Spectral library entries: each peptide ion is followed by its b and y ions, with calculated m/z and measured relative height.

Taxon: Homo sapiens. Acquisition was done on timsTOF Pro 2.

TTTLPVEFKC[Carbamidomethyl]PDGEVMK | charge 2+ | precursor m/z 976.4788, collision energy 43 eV
278.153	52	y_2
304.150	48	b_3
377.222	96	y_3
417.234	52	b_4
514.287	29	b_5
563.286	100	y_5
742.398	23	b_7
775.365	48	y_7
935.396	29	y_8
1063.491	21	y_9
1210.559	21	y_10
1389.672	23	b_12
1535.723	50	y_13
1674.804	23	b_15

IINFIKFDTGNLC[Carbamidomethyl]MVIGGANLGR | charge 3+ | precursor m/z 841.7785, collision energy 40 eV
341.218	28	b_3
379.219	22	y_8^2
459.267	12	y_4
488.287	23	b_4
494.274	11	y_10^2
530.305	28	y_5
587.326	50	y_6
601.371	41	b_5
630.831	6	y_12^2
632.340	33	b_11^2
644.347	49	y_7
688.882	16	b_12^2
757.432	100	y_8
768.898	25	b_13^2
856.500	12	y_9
876.534	6	b_7
883.952	27	b_15^2
987.540	19	y_10
991.561	34	b_8
1033.034	12	b_19^2
1147.571	32	y_11
1149.080	18	y_21^2
1149.630	7	b_10
1263.673	13	b_11
1376.757	5	b_12
1536.788	18	b_13

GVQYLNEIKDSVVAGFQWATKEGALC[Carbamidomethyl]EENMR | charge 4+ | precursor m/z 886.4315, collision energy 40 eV
285.156	24	b_3
419.663	32	y_6^2
420.202	53	y_3
448.219	24	b_4
476.205	43	y_7^2
523.287	29	b_9^2
549.245	35	y_4
580.801	29	b_10^2
624.317	34	b_11^2
673.851	35	b_12^2
675.346	26	b_6
678.288	78	y_5
754.845	23	y_13^2
838.318	32	y_6
847.885	50	y_14^2
917.473	50	b_8
951.402	26	y_7
1013.959	83	y_17^2
1018.018	46	b_18^2
1022.439	54	y_8
1049.478	72	y_18^2
1079.461	46	y_9
1099.012	100	y_19^2
1148.546	29	y_20^2
1208.503	11	y_10
1247.627	33	b_11
1249.576	31	y_22^2
1346.695	57	b_12
1353.200	12	b_25^2
1693.811	26	y_29^2

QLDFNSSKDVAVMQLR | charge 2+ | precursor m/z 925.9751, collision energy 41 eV
242.150	44	b_2
357.177	88	b_3
416.262	94	y_3
504.245	21	b_4
547.302	46	y_4
618.288	23	b_5
646.370	54	y_5
717.408	44	y_6
816.476	21	y_7
920.447	46	b_8
931.503	38	y_8
1035.474	100	b_9
1059.598	19	y_9
1134.543	21	b_10
1146.630	40	y_10
1205.580	19	b_11
1233.662	19	y_11
1347.705	98	y_12

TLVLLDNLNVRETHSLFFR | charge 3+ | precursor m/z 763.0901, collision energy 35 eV
215.139	34	b_2
314.207	30	b_3
646.349	54	y_10^2
655.403	50	b_6
806.431	76	y_6
816.934	84	y_13^2
874.447	81	y_14^2
910.007	60	b_16^2
930.989	100	y_15^2
987.531	76	y_16^2
1037.066	30	y_17^2
1380.785	14	b_12

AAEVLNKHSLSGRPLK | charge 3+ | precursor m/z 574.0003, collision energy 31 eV
272.124	61	b_3
357.250	20	y_3
371.193	18	b_4
484.277	24	b_5
497.793	39	y_9^2
513.351	21	y_4
532.298	21	b_10^2
561.841	20	y_10^2
570.372	30	y_5
618.862	27	y_11^2
657.404	100	y_6
675.404	40	y_12^2
724.938	11	y_13^2
770.488	68	y_7
789.460	56	y_14^2
857.520	21	y_8
994.579	50	y_9
1122.674	36	y_10
1236.717	43	y_11

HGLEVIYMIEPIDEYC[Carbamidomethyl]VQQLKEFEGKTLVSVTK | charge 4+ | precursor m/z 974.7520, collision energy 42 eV
347.229	11	y_3
406.719	86	b_7^2
434.261	44	y_4
437.214	21	b_4
466.792	15	y_9^2
472.239	59	b_8^2
528.781	48	b_9^2
533.329	13	y_5
536.283	100	b_5
593.302	56	b_10^2
646.413	43	y_6
649.367	25	b_6
669.369	24	y_12^2
733.417	42	y_13^2
812.430	74	b_7
918.017	34	y_16^2
932.578	24	y_9
943.471	33	b_8
967.552	11	y_17^2
1047.567	67	y_18^2
1056.555	41	b_9
1061.620	22	y_10
1129.099	54	y_19^2
1185.597	65	b_10
1193.620	53	y_20^2
1208.688	23	y_11
1251.133	15	y_21^2
1307.675	25	y_22^2
1356.202	26	y_23^2
1420.723	22	y_24^2
1477.265	11	y_25^2
1482.712	11	b_24^2
1578.910	11	y_14

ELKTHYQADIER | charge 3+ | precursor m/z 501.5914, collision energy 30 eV
304.162	42	y_2
305.171	23	b_5^2
417.246	69	y_3
472.277	18	b_4
516.249	18	y_8^2
532.273	45	y_4
566.773	9	y_9^2
600.306	25	b_10^2
603.310	100	y_5
609.336	56	b_5
630.820	17	y_10^2
687.362	20	y_11^2
731.368	52	y_6
894.432	8	y_7

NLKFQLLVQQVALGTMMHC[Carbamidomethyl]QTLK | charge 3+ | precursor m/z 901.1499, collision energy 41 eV
260.197	67	y_2
356.229	29	b_3
372.724	31	b_6^2
393.700	36	y_6^2
459.220	13	y_7^2
478.800	45	b_8^2
489.303	38	y_4
503.298	14	b_4
542.829	45	b_9^2
603.775	53	y_10^2
606.859	100	b_10^2
631.356	31	b_5
649.334	78	y_5
656.393	58	b_11^2
660.317	31	y_11^2
691.911	28	b_12^2
695.836	44	y_12^2
744.440	14	b_6
745.370	36	y_13^2
786.393	28	y_6
809.399	62	y_14^2
857.524	74	b_7
873.428	58	y_15^2
917.433	71	y_7
922.963	59	y_16^2
956.593	14	b_8
979.505	31	y_17^2
1036.047	28	y_18^2
1048.474	14	y_8
1084.651	13	b_9
1100.076	15	y_19^2
1107.073	38	b_19^2
1173.610	41	y_20^2
1206.543	29	y_10
1237.658	68	y_21^2
1311.778	26	b_11
1319.627	56	y_11
1382.815	60	b_12
1390.664	28	y_12
1489.732	13	y_13

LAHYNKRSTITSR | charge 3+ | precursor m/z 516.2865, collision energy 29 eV
322.187	7	b_3
410.735	7	y_7^2
474.783	7	y_8^2
476.283	10	y_4
531.804	41	y_9^2
577.330	8	y_5
592.830	15	b_10^2
613.336	100	y_10^2
664.362	8	y_6
681.865	38	y_11^2
717.384	7	y_12^2
970.522	3	b_8
1071.569	4	b_9

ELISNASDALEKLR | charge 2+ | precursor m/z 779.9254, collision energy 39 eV
243.134	69	b_2
288.203	62	y_2
356.218	31	b_3
416.298	60	y_3
545.341	13	y_4
628.330	14	b_6
658.425	66	y_5
715.362	14	b_7
729.462	66	y_6
844.489	64	y_7
901.426	18	b_9
931.521	13	y_8
1002.558	61	y_9
1116.601	99	y_10
1203.633	69	y_11
1316.717	100	y_12

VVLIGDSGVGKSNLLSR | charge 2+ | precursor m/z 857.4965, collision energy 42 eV
312.228	100	b_3
375.235	11	y_3
482.334	23	b_5
488.319	10	y_4
597.361	10	b_6
602.362	14	y_5
689.394	24	y_6
741.414	12	b_8
840.483	23	b_9
874.510	10	y_8
1030.600	32	y_10
1117.632	26	y_11
1289.681	26	y_13
1402.765	29	y_14
1515.849	45	y_15

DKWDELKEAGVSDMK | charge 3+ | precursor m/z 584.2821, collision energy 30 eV
278.153	55	y_2
393.180	53	y_3
430.208	74	b_3
480.212	30	y_4
482.742	73	y_9^2
522.753	71	b_8^2
539.284	62	y_10^2
545.235	38	b_4
558.272	37	b_9^2
579.281	86	y_5
586.783	30	b_10^2
603.805	33	y_11^2
636.302	100	y_6
636.317	90	b_11^2
661.319	74	y_12^2
674.278	18	b_5
707.339	40	y_7
737.346	52	b_13^2
754.359	30	y_13^2
787.362	18	b_6
836.382	38	y_8
1044.500	51	b_8
1077.561	16	y_10
1115.537	27	b_9
1206.604	15	y_11
1321.630	14	y_12
1473.686	15	b_13